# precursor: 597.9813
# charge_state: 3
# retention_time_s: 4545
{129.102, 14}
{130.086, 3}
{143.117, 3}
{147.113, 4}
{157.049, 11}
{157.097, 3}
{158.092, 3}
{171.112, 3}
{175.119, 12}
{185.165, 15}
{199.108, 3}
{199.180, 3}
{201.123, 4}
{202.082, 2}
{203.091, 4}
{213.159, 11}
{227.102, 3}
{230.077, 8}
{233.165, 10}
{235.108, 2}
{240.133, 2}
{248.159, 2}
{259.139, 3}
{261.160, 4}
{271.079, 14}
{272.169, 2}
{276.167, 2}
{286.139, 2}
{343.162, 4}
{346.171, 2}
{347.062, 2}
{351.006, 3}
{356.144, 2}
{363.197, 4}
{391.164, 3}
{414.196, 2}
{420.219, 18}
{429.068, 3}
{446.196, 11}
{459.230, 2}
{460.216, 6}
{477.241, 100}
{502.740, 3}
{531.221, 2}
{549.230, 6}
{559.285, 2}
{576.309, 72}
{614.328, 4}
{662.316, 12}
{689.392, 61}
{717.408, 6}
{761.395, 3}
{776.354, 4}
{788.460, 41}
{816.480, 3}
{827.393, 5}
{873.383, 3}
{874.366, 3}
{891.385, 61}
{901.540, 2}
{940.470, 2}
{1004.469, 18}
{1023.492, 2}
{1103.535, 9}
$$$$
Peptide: M(+15.99)DKSAINDIVLVGGSTR
Match probability: 0.99
Mods: oxidation on M1
Theoretical neutral mass: 1790.9196 Da
Precursor error: +1.4 ppm
Matched intensity: 82%
Bonds covered: 13 of 16
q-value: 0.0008
Protein's organism: Acyrthosiphon pisum
Neutral mass: 1790.922 Da
Order taken from the database: M1-K3, S4-A5
Fragment assignments:
VG-CO internal	129.102
VG internal	157.097
y1-NH3	158.092
y1	175.119
IV-CO internal	185.165
GGS internal	202.082
IV internal	213.159
ND internal	230.077
y2-NH3	259.139
y2	276.167
IND internal	343.162
y3-NH3	346.171
y3	363.197
b3	391.164
b4-CH4SO	414.196
y4	420.219
b8^2+	446.196
y5-H2O	459.230
y5-NH3	460.216
y5	477.241
b9^2+	502.740
b5-H2O	531.221
b5	549.230
y6-NH3	559.285
y6	576.309
b6	662.316
y7	689.392
b7	776.354
y8	788.460
b8-NH3	874.366
b8	891.385
y9	901.540
b9-CH4SO	940.470
b9	1004.469
b10	1103.535

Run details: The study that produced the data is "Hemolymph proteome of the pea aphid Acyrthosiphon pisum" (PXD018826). Organism: Acyrthosiphon pisum. Cleaved with trypsin. The mass spectrometer used for acquisition was Q Exactive.